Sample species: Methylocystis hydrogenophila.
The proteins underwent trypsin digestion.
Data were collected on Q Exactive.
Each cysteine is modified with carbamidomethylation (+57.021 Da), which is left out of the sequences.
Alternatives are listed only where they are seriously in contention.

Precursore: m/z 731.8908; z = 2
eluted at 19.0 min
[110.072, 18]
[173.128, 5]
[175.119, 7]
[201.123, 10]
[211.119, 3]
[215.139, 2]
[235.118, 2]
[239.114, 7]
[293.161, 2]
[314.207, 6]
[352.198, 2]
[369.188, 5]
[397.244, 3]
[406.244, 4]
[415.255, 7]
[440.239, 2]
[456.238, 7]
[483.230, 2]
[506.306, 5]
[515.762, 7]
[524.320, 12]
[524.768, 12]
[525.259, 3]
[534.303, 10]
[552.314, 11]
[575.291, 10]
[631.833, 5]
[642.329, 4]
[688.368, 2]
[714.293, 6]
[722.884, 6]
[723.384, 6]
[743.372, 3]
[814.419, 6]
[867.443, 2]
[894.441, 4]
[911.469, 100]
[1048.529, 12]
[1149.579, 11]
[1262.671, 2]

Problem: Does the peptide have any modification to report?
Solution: No reportable modification.

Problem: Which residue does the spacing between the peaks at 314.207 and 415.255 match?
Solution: The gap is 101.048, which matches threonine (T), residue mass 101.048.

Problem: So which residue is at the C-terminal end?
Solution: Arginine, R.

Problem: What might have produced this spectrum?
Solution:
* SLITHPATTTHQR: 0.99

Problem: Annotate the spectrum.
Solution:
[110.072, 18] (imm. H)
[173.128, 5] (a2)
[175.119, 7] (y1)
[201.123, 10] (b2)
[211.119, 3] (internal TH-CO)
[215.139, 2] (internal IT)
[235.118, 2] (internal HP)
[239.114, 7] (internal TH)
[293.161, 2] (?)
[314.207, 6] (b3)
[352.198, 2] (internal ITH)
[369.188, 5] (?)
[397.244, 3] (b4-H2O)
[406.244, 4] (?)
[415.255, 7] (b4)
[440.239, 2] (y3)
[456.238, 7] (y8 2+)
[483.230, 2] (?)
[506.306, 5] (?)
[515.762, 7] (y9-H2O 2+)
[524.320, 12] (a5)
[524.768, 12] (y9 2+)
[525.259, 3] (?)
[534.303, 10] (b5-H2O)
[552.314, 11] (b5)
[575.291, 10] (y10 2+)
[631.833, 5] (y11 2+)
[642.329, 4] (y5)
[688.368, 2] (?)
[714.293, 6] (?)
[722.884, 6] (prec-H2O 2+)
[723.384, 6] (prec-NH3 2+)
[743.372, 3] (y6)
[814.419, 6] (y7)
[867.443, 2] (?)
[894.441, 4] (y8-NH3)
[911.469, 100] (y8)
[1048.529, 12] (y9)
[1149.579, 11] (y10)
[1262.671, 2] (y11)

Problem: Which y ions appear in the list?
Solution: y1, y3, y5, y6, y7, y8, y9, y10 and y11.

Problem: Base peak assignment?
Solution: m/z 911.469: y8, the last 8 residues (PATTTHQR), charge 1+.